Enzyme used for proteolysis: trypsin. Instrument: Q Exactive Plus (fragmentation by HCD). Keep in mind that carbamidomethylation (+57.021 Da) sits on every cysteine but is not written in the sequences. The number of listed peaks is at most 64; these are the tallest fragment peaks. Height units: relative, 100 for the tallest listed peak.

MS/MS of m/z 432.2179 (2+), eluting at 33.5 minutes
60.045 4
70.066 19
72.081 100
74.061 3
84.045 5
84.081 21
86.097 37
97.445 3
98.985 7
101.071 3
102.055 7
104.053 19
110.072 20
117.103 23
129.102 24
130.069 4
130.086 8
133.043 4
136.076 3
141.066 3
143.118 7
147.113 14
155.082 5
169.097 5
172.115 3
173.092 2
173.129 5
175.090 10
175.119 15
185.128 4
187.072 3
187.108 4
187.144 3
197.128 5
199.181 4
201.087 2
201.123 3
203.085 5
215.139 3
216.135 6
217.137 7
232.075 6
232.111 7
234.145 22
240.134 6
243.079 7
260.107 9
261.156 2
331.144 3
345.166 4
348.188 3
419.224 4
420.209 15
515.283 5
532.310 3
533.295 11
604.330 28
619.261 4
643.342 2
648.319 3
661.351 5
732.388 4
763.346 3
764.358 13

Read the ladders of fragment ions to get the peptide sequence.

The uncharged mass of the precursor at m/z 432.2179 (2+) is 862.421 Da.

From the C-terminus, the y series, with water plus one proton (19.018) as its origin:
y1 147.113: +128.095 = K
y2 234.145: +87.032 = S
y 420.209: +186.064 = a mass that would fit W, or A + D, or E + G
y 533.295: +113.086 = L/I
y 604.330: +71.035 = A
y 764.358: +160.028 = C(+57.02)
Intact peptide (MH+) less the final y ion: 99.07 = V

In the b series, reading runs from the N-terminus and begins at a proton (1.007):
b2 260.107: +259.100 = a mass that would fit C(+57.02) + V, or M + Q
b3 331.144: +71.037 = A

What the steps support is VCAL{186.064}SK; they leave the rest open. Read L as L or I.

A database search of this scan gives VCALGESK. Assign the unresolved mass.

186.064 Da is GE, whose residues add up to 186.064.
The whole peptide comes to 862.422 Da, against 862.421 measured.

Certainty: confident, 99%
Fragment annotation: y1 +K (147.113) | y2 +S (234.145) | y4 +GE (420.209) | y5 +L (533.295) | y6 +A (604.330) | y7 +C (764.358) | b2 +VC (260.107) | b3 +A (331.144) | y1-H2O (129.102) | y1-NH3 (130.086) | y2-H2O (216.135) | y5-H2O (515.283) | a2 (232.111) | int AL (185.128) | int GE (187.072) | int CA (232.075) | S immonium (60.045) | V immonium (72.081) | E-H2O immonium (84.045) | K-NH3 immonium (84.081) | L/I immonium (86.097) | E immonium (102.055) | C(cam) immonium (133.043)